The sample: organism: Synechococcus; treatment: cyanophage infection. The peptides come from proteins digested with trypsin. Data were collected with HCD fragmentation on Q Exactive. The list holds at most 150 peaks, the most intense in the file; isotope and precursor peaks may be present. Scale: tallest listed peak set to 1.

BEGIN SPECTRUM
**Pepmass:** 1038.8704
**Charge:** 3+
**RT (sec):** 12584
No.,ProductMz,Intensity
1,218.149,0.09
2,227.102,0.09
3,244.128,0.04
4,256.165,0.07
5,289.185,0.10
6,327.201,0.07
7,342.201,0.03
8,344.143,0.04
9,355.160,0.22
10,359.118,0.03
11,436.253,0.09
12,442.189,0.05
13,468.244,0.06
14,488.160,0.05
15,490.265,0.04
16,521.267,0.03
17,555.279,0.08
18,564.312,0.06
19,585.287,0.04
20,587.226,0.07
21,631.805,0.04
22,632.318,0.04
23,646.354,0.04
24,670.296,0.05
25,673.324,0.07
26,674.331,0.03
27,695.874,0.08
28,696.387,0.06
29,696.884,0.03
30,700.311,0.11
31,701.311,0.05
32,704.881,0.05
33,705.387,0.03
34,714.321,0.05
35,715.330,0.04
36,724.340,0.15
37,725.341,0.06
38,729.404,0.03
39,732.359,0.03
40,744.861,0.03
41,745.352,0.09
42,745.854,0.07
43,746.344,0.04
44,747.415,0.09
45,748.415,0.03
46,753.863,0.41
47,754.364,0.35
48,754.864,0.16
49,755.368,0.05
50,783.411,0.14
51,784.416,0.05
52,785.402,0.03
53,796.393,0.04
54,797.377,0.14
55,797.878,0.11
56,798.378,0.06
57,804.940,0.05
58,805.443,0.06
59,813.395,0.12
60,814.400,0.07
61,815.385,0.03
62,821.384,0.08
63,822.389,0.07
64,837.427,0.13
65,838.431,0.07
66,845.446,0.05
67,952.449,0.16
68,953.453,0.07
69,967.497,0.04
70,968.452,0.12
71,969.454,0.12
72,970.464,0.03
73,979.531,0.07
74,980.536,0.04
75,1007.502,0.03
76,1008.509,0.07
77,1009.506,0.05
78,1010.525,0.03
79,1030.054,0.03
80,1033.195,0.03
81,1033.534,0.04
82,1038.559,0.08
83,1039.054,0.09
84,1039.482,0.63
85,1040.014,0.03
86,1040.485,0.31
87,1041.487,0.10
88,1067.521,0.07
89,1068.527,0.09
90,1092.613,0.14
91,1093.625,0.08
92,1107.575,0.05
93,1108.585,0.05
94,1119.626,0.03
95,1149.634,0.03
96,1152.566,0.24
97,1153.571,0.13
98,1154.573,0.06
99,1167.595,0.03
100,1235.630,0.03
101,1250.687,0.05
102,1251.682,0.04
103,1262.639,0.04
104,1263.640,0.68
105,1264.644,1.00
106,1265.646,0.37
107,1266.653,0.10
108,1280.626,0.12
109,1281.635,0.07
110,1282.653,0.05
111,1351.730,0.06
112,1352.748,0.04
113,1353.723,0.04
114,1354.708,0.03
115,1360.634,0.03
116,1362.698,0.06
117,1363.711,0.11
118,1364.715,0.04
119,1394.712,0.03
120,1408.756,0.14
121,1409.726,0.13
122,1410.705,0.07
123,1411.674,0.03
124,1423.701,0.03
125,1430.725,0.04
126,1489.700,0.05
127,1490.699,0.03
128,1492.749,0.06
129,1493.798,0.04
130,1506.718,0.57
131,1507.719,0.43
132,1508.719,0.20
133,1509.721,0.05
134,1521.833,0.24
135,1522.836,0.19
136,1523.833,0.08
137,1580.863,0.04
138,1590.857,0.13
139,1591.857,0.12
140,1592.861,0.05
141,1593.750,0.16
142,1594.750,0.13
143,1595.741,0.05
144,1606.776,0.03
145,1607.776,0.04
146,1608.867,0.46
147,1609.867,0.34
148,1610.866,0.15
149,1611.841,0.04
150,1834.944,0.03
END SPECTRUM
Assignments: 218.149 y2; 289.185 y3; 436.253 y4; 564.312 y5; 724.340 y6; 837.427 y7; 952.449 y8; 1152.566 y10; 1280.626 y11; 1506.718 y13; 753.863 y13^2; 1593.750 y14; 797.377 y14^2; 1068.527 y20^2; 256.165 b3; 327.201 b4; 490.265 b5; 646.354 b7; 783.411 b8; 979.531 b10; 1092.613 b11; 1149.634 b12; 1250.687 b13; 1351.730 b14; 1408.756 b15; 704.881 b15^2; 1521.833 b16; 1608.867 b17; 804.940 b17^2; 1834.944 b19; 631.805 y11-18^2; 1489.700 y13-17; 744.861 y13-18^2; 745.352 y13-17^2; 695.874 b15-18^2; 1590.857 b17-18; 1580.863 a17; 227.102 internal PE; 355.160 internal PEQ; 442.189 internal SPEQ; 468.244 internal PEQL; 670.296 internal PEQLSD; 705.387 b15^2 13C; 725.341 y6 13C; 745.854 y13-17^2 13C; 754.364 y13^2 13C; 754.864 y13^2 13C2; 755.368 y13^2 13C3; 784.416 b8 13C; 797.878 y14^2 13C; 798.378 y14^2 13C2; 805.443 b17^2 13C; 838.431 y7 13C; 953.453 y8 13C; 980.536 b10 13C; 1093.625 b11 13C; 1153.571 y10 13C; 1154.573 y10 13C2; 1251.682 b13 13C; 1281.635 y11 13C; 1490.699 y13-17 13C; 1507.719 y13 13C; 1508.719 y13 13C2; 1509.721 y13 13C3; 1522.836 b16 13C; 1523.833 b16 13C2; 1591.857 b17-18 13C; 1592.861 b17-18 13C2; 1594.750 y14 13C; 1595.741 y14 13C2; 1609.867 b17 13C; 1610.866 b17 13C2
Candidate sequences:
#1 AAIAYGVHPVIGTTGLSPEQLSDLC[Carbamidomethyl]QFAAK | 0.99
Elemental formula: C139H220N36O43S; Monoisotopic mass: 3113.5856 Da; Mass error: +1.2 ppm